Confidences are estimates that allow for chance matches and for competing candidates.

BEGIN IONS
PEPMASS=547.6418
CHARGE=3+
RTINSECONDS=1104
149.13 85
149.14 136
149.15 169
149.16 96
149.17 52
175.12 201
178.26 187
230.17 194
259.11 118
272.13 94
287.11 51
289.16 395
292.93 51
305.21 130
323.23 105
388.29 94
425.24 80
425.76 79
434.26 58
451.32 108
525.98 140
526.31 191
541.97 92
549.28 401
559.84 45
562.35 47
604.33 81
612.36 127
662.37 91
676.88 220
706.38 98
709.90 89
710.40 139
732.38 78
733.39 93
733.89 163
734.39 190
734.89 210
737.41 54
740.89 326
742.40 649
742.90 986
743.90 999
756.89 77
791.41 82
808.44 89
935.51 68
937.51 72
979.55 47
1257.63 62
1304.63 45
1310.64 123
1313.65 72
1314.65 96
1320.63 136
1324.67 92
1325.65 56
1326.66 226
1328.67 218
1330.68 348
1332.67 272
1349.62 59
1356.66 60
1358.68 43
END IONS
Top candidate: [+304.2071]-EDIEK[+304.2071]ENR, probability 99%
Mods: a TMTpro tag on the N-terminus and a TMTpro tag on K5 | Precursor mass error: +0.6 ppm | From protein: Troponin I, cardiac muscle (Tnni3, P48787) | Position in protein: 180-187
Assignments: 175.12: y1+, 289.16: y2+, 425.76: y4++, 979.55: y5+, 604.33: y7++, 434.26: b1+, 549.28: b2+, 662.37: b3+, 791.41: b4+, 612.36: b5++, 676.88: b6++, 272.13: y2-NH3+, 541.97: prec-NH3+++, 305.21: intact tag

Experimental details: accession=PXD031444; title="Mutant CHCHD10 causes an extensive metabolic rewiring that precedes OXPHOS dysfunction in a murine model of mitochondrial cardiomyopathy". Sample organism: Mus musculus. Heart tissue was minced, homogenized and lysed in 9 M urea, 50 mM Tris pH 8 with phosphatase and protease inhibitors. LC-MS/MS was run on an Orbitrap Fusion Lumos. Sample details: material: heart. Digest: trypsin. MS2 spectra: HCD, acquired on Orbitrap Fusion Lumos.